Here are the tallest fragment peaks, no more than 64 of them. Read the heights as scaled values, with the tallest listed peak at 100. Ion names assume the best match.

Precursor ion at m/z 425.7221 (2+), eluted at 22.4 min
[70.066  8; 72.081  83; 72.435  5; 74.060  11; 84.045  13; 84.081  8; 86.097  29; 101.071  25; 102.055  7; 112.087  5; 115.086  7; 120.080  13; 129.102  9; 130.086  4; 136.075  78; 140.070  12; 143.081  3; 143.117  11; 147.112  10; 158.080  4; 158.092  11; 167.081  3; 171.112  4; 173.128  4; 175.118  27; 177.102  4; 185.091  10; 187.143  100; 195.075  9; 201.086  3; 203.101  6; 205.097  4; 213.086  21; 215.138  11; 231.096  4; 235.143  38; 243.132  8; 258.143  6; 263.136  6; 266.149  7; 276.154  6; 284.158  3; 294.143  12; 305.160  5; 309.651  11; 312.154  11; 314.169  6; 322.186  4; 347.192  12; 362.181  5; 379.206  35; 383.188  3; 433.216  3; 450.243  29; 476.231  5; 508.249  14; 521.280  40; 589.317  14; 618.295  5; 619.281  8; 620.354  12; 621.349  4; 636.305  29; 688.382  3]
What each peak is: 187.143 (a2); 379.206 (y3); 86.097 (Imm-L/I); 636.305 (y5); 175.118 (y1); 101.071 (Imm-Q); 508.249 (y4); 120.080 (Imm-F); 84.045 (Imm-E-H2O); 215.138 (b2); 309.651 (y5-H2O++); 74.060 (a1); 158.092 (y1-NH3); 619.281 (y5-NH3); 102.055 (Imm-E); 362.181 (y3-NH3); 618.295 (y5-H2O); 305.160 (y2-NH3); 112.087 (Imm-R-NH3); 322.186 (y2)
Peptide call: TLQEGFR
Probability correct: 0.95
Other possibilities: none in contention
Cleavages seen: 5 of 6
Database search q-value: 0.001
Protein: Anthranilate phosphoribosyltransferase (trpD, A0A0K2GCM4)
Protein positions: 307-313
Order taken from the database: T1-L2

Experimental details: Origin (species): Nitrospira moscoviensis. Recorded for this sample: run type: fraction series; strain: M-1; genome: NZ_CP011801.1; material: cells; medium: NOB mineral salts medium with nitrite; setting: membrane bioreactor, steady state; extract: soluble protein fraction, high pH reversed-phase fractionated; fraction: high pH fraction 2. Proteolysis was carried out with trypsin. Which instrument? Q Exactive.